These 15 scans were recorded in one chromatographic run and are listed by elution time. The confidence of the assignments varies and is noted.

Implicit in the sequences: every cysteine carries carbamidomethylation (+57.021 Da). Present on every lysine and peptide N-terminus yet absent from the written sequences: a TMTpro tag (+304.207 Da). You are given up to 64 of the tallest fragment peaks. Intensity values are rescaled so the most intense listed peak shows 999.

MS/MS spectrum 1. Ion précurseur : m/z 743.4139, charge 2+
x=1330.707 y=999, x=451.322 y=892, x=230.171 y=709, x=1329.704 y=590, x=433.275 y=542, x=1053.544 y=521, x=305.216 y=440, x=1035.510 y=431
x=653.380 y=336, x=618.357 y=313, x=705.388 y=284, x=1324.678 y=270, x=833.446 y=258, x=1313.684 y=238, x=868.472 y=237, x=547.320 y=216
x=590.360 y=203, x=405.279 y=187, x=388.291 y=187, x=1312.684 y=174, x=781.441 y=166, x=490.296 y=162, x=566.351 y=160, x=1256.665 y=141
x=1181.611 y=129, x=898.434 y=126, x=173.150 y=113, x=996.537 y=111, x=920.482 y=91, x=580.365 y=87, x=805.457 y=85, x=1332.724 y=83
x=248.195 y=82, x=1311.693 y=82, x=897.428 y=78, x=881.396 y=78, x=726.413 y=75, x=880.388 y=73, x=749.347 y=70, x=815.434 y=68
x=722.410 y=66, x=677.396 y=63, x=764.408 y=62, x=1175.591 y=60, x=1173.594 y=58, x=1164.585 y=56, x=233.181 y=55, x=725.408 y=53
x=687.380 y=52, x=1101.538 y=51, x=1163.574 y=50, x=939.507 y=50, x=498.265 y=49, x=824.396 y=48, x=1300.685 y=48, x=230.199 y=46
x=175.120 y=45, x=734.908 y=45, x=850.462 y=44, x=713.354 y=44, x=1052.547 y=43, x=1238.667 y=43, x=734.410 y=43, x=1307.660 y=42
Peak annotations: 305.216: whole tag; 405.279: a1+; 433.275: b1+; 451.322: y1+; 490.296: b2+; 547.320: b3+; 566.351: y2+; 590.360: a4+; 618.357: b4+; 653.380: y3+; 677.396: a5+; 687.380: b5-H2O+; 705.388: b5+; 734.410: parent-H2O++; 734.908: parent-NH3++; 764.408: y4-NH3+; 781.441: y4+; 805.457: a6+; 815.434: b6-H2O+; 833.446: b6+; 850.462: y5-H2O+; 868.472: y5+; 920.482: b7+; 939.507: y6+; 996.537: y7+; 1035.510: b8+; 1053.544: y8+
Interpretation: QGGASQSDK
Assignment confidence: 0.99
Theoretical neutral mass: 1484.8080 Da; Cleavages seen: 8 of 8; Taxon: Mus musculus; Residues the ladder does not order: none

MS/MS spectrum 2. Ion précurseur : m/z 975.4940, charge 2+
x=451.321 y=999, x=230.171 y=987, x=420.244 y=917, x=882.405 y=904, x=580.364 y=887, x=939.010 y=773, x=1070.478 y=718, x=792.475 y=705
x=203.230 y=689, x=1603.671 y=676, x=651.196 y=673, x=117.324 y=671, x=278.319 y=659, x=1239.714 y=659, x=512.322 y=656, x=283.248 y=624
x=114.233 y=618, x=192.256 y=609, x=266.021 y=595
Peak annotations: 420.244: b1+; 451.321: y1+; 580.364: y2+; 882.405: b5+; 1070.478: b7+
Interpretation: DSSCQTSNSVEK
Assignment confidence: 0.90
Theoretical neutral mass: 1948.9657 Da; Cleavages seen: 5 of 11; Taxon: Mus musculus; Residues the ladder does not order: S2-Q5, T6-S7, N8-V10

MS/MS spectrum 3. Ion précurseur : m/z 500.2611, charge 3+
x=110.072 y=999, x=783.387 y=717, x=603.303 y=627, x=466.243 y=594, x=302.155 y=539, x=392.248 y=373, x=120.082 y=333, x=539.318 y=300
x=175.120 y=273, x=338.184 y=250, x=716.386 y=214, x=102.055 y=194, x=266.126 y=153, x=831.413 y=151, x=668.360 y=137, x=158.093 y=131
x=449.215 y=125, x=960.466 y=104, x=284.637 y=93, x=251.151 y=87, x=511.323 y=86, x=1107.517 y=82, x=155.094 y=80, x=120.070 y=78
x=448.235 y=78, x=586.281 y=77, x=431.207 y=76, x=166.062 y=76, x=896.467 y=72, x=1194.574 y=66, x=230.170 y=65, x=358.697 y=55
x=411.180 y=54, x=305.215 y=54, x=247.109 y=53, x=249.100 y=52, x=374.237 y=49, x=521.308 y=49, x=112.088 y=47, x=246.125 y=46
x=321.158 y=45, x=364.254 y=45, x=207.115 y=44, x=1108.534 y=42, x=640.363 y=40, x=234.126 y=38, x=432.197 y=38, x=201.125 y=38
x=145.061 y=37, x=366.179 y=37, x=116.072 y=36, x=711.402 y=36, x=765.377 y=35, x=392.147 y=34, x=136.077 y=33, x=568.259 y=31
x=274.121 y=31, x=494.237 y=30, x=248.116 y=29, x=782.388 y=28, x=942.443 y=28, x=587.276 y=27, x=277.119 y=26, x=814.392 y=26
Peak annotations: 102.055: imm(E); 110.072: imm(H); 112.088: imm(R-NH3); 120.082: imm(F); 136.077: imm(Y); 158.093: y1-NH3+; 175.120: y1+; 251.151: int. IH; 266.126: int. HQ; 277.119: int. FE; 302.155: y4++; 305.215: whole tag; 321.158: y2-NH3+; 338.184: y2+; 358.697: y5++; 364.254: a1+; 366.179: int. DIH; 392.147: int. FED; 392.248: b1+; 448.235: y3-H2O+; 449.215: y3-NH3+; 466.243: y3+; 494.237: int. DIHQ; 511.323: a2+; 521.308: b2-H2O+; 539.318: b2+; 586.281: y4-NH3+; 603.303: y4+; 640.363: a3+; 668.360: b3+; 716.386: y5+; 765.377: b4-H2O+; 783.387: b4+; 814.392: y6-NH3+; 831.413: y6+; 896.467: b5+; 942.443: y7-H2O+; 960.466: y7+; 1107.517: y8+
Interpretation: SFEDIHQYR
Assignment confidence: 0.99
Theoretical neutral mass: 1497.7537 Da; Cleavages seen: 8 of 8; Residues the ladder does not order: none

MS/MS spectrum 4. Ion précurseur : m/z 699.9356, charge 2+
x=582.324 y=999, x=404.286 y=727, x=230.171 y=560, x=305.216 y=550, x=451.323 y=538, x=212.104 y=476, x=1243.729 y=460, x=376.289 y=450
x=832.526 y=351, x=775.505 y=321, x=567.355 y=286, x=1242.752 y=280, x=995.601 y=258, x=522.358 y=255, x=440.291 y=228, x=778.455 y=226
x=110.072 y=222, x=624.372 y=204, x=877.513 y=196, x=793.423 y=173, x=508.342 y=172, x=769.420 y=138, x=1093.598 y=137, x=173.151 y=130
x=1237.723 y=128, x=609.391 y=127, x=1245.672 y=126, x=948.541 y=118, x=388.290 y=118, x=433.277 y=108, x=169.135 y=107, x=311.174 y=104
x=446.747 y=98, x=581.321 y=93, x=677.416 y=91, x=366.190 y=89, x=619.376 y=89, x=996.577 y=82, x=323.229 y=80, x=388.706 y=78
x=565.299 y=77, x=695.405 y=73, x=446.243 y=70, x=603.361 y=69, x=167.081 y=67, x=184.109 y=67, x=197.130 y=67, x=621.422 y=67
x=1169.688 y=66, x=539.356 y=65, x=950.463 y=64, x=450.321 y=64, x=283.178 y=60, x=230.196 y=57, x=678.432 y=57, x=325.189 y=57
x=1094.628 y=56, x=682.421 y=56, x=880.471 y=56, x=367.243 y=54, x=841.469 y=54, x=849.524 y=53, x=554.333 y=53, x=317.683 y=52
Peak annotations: 212.104: int. GPG; 305.216: whole tag; 311.174: int. GPGV; 325.189: int. PGVA; 376.289: a1+; 404.286: b1+; 451.323: y1+; 522.358: y2+; 539.356: a2+; 567.355: b2+; 621.422: y3+; 624.372: b3+; 775.505: y5+; 778.455: b5+; 832.526: y6+; 849.524: a6+; 877.513: b6+; 948.541: b7+; 995.601: y7+
Interpretation: VYGPGVAK
Assignment confidence: 0.99
Theoretical neutral mass: 1397.8528 Da; Cleavages seen: 6 of 7; Taxon: Mus musculus; Residues the ladder does not order: P4-G5

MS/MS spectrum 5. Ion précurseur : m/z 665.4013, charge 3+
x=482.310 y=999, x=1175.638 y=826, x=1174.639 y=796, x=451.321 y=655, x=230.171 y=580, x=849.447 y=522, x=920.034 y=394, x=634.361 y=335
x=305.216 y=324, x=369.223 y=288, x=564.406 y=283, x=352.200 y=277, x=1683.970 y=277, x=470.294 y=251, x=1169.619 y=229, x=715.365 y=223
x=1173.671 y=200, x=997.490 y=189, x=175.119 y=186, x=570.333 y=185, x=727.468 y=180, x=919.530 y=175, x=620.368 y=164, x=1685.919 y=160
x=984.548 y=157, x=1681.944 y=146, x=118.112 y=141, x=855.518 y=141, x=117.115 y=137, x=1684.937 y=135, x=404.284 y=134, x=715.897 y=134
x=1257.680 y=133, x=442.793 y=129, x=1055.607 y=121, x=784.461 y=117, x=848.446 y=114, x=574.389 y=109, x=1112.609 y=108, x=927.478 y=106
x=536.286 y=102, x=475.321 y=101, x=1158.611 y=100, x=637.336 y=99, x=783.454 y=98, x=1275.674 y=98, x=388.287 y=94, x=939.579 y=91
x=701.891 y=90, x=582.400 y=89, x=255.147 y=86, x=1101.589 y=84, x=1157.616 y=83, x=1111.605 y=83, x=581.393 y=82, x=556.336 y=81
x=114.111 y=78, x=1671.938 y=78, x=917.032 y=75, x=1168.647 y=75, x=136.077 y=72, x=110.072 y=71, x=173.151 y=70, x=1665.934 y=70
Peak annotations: 136.077: imm(Y); 305.216: whole tag; 451.321: y1+; 470.294: b3++; 564.406: y2+; 570.333: b5++; 634.361: b6++; 715.897: b7++; 727.468: y3+; 855.518: y4+; 939.579: b3+; 1055.607: y6+; 1257.680: y8+
Interpretation: KSDAEQYLK
Assignment confidence: 0.99
Theoretical neutral mass: 1993.1666 Da; Cleavages seen: 6 of 8; Taxon: Mus musculus; Residues the ladder does not order: S2-D3, A4-E5

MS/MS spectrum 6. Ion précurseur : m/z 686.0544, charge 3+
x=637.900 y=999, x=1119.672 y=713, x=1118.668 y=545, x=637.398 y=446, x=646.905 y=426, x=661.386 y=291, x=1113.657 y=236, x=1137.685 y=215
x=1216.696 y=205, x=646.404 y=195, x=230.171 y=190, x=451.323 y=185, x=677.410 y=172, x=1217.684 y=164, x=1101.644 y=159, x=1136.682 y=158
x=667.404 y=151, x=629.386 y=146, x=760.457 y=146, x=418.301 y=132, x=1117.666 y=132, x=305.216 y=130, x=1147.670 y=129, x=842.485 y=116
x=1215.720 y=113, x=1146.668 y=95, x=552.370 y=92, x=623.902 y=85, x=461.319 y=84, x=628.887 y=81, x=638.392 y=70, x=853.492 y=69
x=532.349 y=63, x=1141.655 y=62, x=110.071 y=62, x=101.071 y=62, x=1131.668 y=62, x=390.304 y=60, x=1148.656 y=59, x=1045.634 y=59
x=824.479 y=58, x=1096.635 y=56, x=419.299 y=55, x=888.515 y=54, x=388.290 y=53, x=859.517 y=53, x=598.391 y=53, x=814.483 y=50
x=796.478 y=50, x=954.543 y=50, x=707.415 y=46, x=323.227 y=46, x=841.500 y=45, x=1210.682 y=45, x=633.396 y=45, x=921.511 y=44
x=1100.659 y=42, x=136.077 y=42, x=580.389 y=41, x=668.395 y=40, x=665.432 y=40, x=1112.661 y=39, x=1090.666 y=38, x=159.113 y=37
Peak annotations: 101.071: imm(Q); 305.216: whole tag; 390.304: a1+; 418.301: b1+; 451.323: y1+; 532.349: b2+; 552.370: y2+; 633.396: a3+; 661.386: b3+; 667.404: y3+; 760.457: b4+; 853.492: y5+; 888.515: b5+
Interpretation: INEVQTDVSVDTK
Assignment confidence: 0.90
Theoretical neutral mass: 2055.1345 Da; Cleavages seen: 9 of 12; Taxon: Mus musculus; Residues the ladder does not order: T6-V8, S9-V10

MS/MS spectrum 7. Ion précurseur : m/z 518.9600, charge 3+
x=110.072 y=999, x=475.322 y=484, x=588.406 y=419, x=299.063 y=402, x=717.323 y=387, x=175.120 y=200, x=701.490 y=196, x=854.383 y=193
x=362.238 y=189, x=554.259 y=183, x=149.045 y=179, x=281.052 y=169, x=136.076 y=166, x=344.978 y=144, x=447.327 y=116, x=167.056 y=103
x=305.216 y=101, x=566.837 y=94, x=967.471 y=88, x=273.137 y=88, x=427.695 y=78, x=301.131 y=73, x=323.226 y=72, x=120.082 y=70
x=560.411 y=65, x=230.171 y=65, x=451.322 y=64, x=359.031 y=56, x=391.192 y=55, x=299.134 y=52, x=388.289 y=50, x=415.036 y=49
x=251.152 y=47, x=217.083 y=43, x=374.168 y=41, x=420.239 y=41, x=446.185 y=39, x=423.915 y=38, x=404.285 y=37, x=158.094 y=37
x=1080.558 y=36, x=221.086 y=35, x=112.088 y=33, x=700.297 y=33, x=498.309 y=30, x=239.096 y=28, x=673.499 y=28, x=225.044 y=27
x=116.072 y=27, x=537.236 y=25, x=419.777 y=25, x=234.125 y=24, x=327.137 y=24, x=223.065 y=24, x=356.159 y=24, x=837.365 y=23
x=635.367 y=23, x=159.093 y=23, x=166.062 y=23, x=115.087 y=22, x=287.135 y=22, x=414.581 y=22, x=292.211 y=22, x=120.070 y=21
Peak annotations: 110.072: imm(H); 112.088: imm(R-NH3); 136.076: imm(Y); 158.094: y1-NH3+; 175.120: y1+; 217.083: int. SE; 251.152: int. LH; 273.137: int. HY-CO; 287.135: y2-NH3+; 301.131: int. HY; 305.216: whole tag; 327.137: int. YY; 362.238: b1+; 374.168: y3-NH3+; 391.192: y3+; 419.777: b5++; 427.695: y6++; 447.327: a2+; 475.322: b2+; 537.236: y4-NH3+; 554.259: y4+; 560.411: a3+; 588.406: b3+; 673.499: a4+; 700.297: y5-NH3+; 701.490: b4+; 717.323: y5+; 854.383: y6+; 967.471: y7+; 1080.558: y8+
Interpretation: GLILHYYSER
Assignment confidence: 0.99
Theoretical neutral mass: 1553.8527 Da; Cleavages seen: 8 of 9; Taxon: Mus musculus; Residues the ladder does not order: S8-E9

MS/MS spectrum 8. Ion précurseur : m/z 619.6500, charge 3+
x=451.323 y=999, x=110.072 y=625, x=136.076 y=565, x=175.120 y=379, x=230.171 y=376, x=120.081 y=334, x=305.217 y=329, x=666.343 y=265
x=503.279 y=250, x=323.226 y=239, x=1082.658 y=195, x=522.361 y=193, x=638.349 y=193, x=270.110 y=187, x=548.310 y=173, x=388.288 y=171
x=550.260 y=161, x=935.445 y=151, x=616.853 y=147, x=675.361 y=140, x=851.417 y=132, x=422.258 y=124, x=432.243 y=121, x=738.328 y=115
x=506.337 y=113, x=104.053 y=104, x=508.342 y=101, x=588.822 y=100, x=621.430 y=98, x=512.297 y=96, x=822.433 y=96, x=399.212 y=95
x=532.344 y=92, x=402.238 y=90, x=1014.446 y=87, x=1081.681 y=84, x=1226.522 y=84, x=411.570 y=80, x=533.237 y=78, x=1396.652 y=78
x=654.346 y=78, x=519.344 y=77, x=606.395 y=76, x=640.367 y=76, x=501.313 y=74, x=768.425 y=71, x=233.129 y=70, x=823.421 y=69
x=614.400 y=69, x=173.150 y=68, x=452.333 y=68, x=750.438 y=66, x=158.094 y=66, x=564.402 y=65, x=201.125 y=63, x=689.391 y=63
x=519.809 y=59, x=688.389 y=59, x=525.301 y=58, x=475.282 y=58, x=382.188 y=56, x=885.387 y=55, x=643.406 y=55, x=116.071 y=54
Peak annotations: 104.053: imm(M); 120.081: imm(F); 136.076: imm(Y); 158.094: y1-NH3+; 175.120: y1+; 305.217: whole tag; 422.258: b5++; 501.313: b2-NH3+; 533.237: y4-NH3+; 550.260: y4+; 588.822: b8++; 614.400: b3-NH3+; 654.346: b9++; 738.328: y6+; 885.387: y7+; 1014.446: y8+; 1226.522: y10+; 1396.652: y12+
Interpretation: RGLPDEFGMPYDR
Assignment confidence: 0.99
Theoretical neutral mass: 1855.9212 Da; Cleavages seen: 8 of 12; Taxon: Mus musculus; Residues the ladder does not order: G2-L3, P4-D5, P10-D12

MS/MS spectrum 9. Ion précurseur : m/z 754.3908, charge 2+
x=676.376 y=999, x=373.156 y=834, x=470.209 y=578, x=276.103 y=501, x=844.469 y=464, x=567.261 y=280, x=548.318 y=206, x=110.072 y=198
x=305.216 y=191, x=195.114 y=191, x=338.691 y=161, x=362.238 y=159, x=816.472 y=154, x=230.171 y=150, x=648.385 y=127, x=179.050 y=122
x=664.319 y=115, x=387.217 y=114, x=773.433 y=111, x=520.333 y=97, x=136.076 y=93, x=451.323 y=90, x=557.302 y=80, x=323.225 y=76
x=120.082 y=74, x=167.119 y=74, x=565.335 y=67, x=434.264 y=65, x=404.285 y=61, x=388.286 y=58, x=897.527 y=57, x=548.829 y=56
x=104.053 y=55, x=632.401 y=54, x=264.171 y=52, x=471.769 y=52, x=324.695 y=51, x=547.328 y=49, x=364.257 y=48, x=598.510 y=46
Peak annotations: 167.119: int. PP-CO; 179.050: y1+; 195.114: int. PP; 276.103: y2+; 305.216: whole tag; 362.238: b1+; 373.156: y3+; 470.209: y4+; 548.318: b2+; 567.261: y5+; 648.385: a3+; 664.319: y6+; 676.376: b3+; 773.433: b4+; 816.472: a5+; 844.469: b5+
Interpretation: GWQPAPPPPPC
Assignment confidence: 0.99
Theoretical neutral mass: 1506.7614 Da; Cleavages seen: 10 of 10; Taxon: Mus musculus; Residues the ladder does not order: none

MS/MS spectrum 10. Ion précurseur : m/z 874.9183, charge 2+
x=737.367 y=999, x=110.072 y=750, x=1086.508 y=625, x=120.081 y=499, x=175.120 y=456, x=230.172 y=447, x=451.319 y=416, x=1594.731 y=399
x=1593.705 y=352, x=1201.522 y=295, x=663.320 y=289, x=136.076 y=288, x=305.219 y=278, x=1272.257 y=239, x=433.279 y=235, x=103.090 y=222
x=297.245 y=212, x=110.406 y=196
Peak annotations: 120.081: imm(F); 175.120: y1+; 433.279: b1+; 663.320: b3+; 737.367: y6+; 1086.508: y9+; 1201.522: y10+
Interpretation: QDDFSDTGAFWR
Assignment confidence: 0.90
Theoretical neutral mass: 1747.8127 Da; Cleavages seen: 5 of 11; Taxon: Mus musculus; Residues the ladder does not order: F4-D6, T7-W11

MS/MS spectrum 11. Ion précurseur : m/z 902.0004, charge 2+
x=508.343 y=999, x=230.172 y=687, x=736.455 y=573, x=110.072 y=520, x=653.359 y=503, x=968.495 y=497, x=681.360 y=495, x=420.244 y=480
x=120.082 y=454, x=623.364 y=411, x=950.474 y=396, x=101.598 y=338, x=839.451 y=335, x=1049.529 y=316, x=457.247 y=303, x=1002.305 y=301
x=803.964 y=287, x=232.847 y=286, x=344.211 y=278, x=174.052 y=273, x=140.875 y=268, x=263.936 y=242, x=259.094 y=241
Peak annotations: 120.082: imm(F); 420.244: b1+; 508.343: y2+; 623.364: y3+; 653.359: a4+; 681.360: b4+; 736.455: y4+; 950.474: b6-H2O+; 968.495: b6+; 1049.529: b7-H2O+
Interpretation: DGGFWTVIDGK
Assignment confidence: 0.99
Theoretical neutral mass: 1801.9860 Da; Cleavages seen: 6 of 10; Residues the ladder does not order: G2-F4, W5-T6, G10-K11

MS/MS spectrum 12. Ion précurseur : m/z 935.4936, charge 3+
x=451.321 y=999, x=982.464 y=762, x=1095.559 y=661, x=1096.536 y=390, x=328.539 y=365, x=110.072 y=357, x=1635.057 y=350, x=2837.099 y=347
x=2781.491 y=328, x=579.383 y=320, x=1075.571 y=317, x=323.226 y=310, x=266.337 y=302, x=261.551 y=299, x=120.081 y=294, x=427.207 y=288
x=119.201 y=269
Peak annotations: 120.081: imm(F); 451.321: y1+; 579.383: y2+; 982.464: b7+; 1075.571: y16-H2O++; 1095.559: b8+
Interpretation: SASSSEELINTLNFLDEAQK
Assignment confidence: 0.60

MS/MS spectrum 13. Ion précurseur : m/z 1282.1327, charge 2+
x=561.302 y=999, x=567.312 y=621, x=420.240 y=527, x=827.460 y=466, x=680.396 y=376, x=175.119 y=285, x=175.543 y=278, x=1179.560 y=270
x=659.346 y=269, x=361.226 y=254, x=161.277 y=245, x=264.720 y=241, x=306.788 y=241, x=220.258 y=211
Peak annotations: 175.119: y1+; 361.226: y3+; 420.240: b1+; 561.302: y5+; 567.312: b2+; 680.396: b3+; 827.460: b4+
Interpretation: DFLFVNTEDEYIPDAESVR
Assignment confidence: 0.90
Theoretical neutral mass: 2562.2451 Da; Cleavages seen: 7 of 18; Taxon: Mus musculus; Residues the ladder does not order: V5-D14, A15-E16, S17-V18

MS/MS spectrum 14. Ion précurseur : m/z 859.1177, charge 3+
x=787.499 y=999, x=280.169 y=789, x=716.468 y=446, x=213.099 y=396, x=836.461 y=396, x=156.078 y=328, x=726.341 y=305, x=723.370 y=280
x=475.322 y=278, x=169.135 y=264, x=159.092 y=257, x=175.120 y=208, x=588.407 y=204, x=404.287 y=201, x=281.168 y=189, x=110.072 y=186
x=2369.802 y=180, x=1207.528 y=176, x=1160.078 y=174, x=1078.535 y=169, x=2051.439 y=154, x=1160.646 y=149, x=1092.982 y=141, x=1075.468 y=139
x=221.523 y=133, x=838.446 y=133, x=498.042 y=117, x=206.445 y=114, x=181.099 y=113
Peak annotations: 159.092: imm(W); 175.120: y1+; 404.287: b1+; 475.322: b2+; 588.407: b3+; 716.468: b5+; 726.341: y6+; 787.499: b6+; 1075.468: y9+
Interpretation: VAIAGAPVTVWMAYDTGYTER
Assignment confidence: 0.90
Theoretical neutral mass: 2574.3113 Da; Cleavages seen: 8 of 20; Taxon: Mus musculus; Residues the ladder does not order: A4-G5, P7-M12, A13-D15, T16-E20

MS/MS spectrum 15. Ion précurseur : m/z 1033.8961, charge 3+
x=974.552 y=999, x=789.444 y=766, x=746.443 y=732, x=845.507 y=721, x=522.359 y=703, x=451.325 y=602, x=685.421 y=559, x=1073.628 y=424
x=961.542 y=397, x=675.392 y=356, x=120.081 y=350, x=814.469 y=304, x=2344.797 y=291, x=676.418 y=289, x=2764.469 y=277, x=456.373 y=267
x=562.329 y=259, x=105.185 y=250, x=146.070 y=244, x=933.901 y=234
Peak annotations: 120.081: imm(F); 451.325: y1+; 522.359: y2+; 675.392: b3+; 685.421: y3+; 746.443: b4+; 814.469: y4+; 845.507: b5+; 961.542: y5+; 974.552: b6+; 1073.628: b7+
Interpretation: LQEAVEVNLGTAMTYTLFEYAK
Assignment confidence: 0.90
Theoretical neutral mass: 3098.6495 Da; Cleavages seen: 10 of 21; Residues the ladder does not order: L1-E3, N8-L17

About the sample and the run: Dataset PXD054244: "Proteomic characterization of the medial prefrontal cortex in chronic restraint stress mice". The specimen is from Mus musculus. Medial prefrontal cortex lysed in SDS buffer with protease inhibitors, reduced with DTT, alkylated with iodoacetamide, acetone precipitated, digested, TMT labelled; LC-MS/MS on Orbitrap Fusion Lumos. Sample details: material: medial prefrontal cortex. Proteolysis was carried out with trypsin. Mass spectrometer used: Orbitrap Fusion Lumos.